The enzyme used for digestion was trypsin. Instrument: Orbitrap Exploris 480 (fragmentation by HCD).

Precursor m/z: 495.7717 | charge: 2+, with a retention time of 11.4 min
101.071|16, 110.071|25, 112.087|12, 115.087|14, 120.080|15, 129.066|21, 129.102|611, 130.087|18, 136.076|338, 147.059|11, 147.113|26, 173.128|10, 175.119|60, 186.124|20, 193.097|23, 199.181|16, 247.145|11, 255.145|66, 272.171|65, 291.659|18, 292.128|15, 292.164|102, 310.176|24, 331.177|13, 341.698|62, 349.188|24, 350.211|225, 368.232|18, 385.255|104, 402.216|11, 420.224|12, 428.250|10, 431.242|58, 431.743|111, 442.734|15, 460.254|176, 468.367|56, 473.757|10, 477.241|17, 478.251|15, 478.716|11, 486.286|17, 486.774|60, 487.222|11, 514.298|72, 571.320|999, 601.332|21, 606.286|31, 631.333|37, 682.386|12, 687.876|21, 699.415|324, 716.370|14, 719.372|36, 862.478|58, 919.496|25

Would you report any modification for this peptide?
None.

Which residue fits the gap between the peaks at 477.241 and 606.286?
Gap: 129.045 | Match: glutamate (E) | Residue mass: 129.043

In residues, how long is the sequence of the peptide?
Residues: 9.

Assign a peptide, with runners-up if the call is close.
AGYKGELPR
Estimated confidence: very strong, 99%

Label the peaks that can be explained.
ion	m/z
y1	175.119
y2	272.171
y3	385.255
y4	514.298
y5	571.320
y6	699.415
y6 2+	350.211
y7	862.478
y7 2+	431.743
y8	919.496
y8 2+	460.254
b2	129.066
b3	292.128
b4	420.224
b5	477.241
b6	606.286
b7	719.372
y2-NH3	255.145
y3-NH3	368.232
y6-NH3	682.386
y6-NH3 2+	341.698
b4-H2O	402.216
a2	101.071
internal KG	186.124
internal YK	292.164
internal GYK	349.188
internal KGEL	428.250
imm(R-NH3)	112.087
imm(Y)	136.076

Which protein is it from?
Glycosyl transferase family 51 (Amuc_1241, B2URI1), residues 421 to 429.

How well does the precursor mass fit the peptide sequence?
Calculated m/z: 495.7720; error: -0.6 ppm.

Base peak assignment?
Peak at m/z 571.320, assigned y5: the last 5 residues (GELPR), charge 1+.